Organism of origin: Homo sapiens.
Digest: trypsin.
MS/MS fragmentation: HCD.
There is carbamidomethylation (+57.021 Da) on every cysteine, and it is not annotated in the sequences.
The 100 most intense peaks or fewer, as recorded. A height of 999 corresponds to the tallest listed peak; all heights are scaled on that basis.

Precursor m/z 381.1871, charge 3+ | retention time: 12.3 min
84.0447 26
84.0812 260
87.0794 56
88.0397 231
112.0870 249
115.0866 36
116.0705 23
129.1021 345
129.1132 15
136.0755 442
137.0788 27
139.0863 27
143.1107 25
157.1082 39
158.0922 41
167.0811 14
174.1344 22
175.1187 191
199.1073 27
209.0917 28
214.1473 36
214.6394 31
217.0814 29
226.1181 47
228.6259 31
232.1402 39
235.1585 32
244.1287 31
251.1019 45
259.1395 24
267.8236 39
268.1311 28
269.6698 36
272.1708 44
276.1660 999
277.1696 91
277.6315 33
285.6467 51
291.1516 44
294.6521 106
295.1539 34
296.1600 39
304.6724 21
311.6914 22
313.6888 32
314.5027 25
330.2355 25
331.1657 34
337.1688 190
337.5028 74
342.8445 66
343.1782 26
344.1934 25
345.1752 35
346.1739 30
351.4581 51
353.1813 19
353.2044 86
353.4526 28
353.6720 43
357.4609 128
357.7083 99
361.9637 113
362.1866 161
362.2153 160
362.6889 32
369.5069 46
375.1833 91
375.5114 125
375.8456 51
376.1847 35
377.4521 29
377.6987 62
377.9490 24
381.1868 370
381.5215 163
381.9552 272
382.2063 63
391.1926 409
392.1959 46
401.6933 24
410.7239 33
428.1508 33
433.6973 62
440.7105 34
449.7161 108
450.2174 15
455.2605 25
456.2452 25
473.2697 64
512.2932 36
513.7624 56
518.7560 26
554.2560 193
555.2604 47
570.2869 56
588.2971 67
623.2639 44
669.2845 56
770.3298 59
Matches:
1. DKKTDYDTR: confident
Formula: C47H76N14O19 | Monoisotopic mass: 1140.5411 Da | Intensity explained: 62% | Cleavages seen: 8 of 8 | From protein: E3 ubiquitin-protein ligase RBBP6 (RBBP6, Q7Z6E9) | Organism: Homo sapiens | Observed mass: 1140.539 Da
Peaks accounted for:
| m/z | ion |
|---|---|
| 175.12 | y(1) |
| 276.17 | y(2) |
| 391.19 | y(3) |
| 554.26 | y(4) |
| 277.63 | y(4)^2+ |
| 669.28 | y(5) |
| 770.33 | y(6) |
| 449.72 | y(7)^2+ |
| 513.76 | y(8)^2+ |
| 342.84 | y(8)^3+ |
| 244.13 | b(2) |
| 473.27 | b(4) |
| 588.30 | b(5) |
| 294.65 | b(5)^2+ |
| 433.70 | b(7)^2+ |
| 157.11 | y(1)-H2O |
| 158.09 | y(1)-NH3 |
| 259.14 | y(2)-NH3 |
| 440.71 | y(7)-H2O^2+ |
| 226.12 | b(2)-H2O |
| 455.26 | b(4)-H2O |
| 456.25 | b(4)-NH3 |
| 228.63 | b(4)-NH3^2+ |
| 570.29 | b(5)-H2O |
| 285.65 | b(5)-H2O^2+ |
| 88.04 | a(1) |
| 375.18 | prec-H2O^3+ |
| 375.51 | prec-NH3^3+ |
| 381.19 | prec^3+ |
| 217.08 | internal-TD |
| 345.18 | internal-KTD |
| 84.08 | K-NH3 immonium |
| 112.09 | R-NH3 immonium |
| 129.11 | R immonium |
| 136.08 | Y immonium |
| 137.08 | Y immonium 13C |
| 277.17 | y(2) 13C |
| 295.15 | b(5)^2+ 13C |
| 343.18 | y(8)^3+ 13C |
| 375.85 | prec-NH3^3+ 13C |
| 381.52 | prec^3+ 13C |
| 392.20 | y(3) 13C |
| 450.22 | y(7)^2+ 13C |
| 555.26 | y(4) 13C |